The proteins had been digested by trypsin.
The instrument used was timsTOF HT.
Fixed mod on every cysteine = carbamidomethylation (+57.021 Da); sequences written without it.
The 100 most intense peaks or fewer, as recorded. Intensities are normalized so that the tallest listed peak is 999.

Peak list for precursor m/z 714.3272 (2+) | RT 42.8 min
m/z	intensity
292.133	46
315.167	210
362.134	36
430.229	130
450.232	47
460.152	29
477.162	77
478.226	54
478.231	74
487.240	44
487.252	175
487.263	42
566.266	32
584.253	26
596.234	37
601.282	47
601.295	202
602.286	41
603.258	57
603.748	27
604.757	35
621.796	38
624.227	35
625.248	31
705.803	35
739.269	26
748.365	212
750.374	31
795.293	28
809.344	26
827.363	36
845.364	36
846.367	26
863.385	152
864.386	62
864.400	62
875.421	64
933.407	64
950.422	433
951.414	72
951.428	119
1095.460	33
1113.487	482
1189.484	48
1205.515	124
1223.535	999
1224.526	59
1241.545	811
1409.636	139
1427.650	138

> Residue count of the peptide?
It has 13 residues.

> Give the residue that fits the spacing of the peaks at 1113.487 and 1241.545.
gap=128.058; residue=glutamine (Q); residue mass=128.059

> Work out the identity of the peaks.
430.229: y4 | 487.252: y5 +G | 601.295: y6 +N | 748.365: y7 +F | 863.385: y8 +D | 950.422: y9 +S | 1113.487: y10 +Y | 1241.545: y11 +Q | 315.167: b3 +SVQ | 478.231: b4 +Y | 827.363: b7 +SDF | 1223.535: y11-18 | 809.344: b7-18 | 450.232: a4 | 1427.650: precursor | 864.386: y8 isotope | 951.428: y9 isotope

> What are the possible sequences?
SVQYSDFNGPGEK
Confidence: 99%

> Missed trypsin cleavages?
No.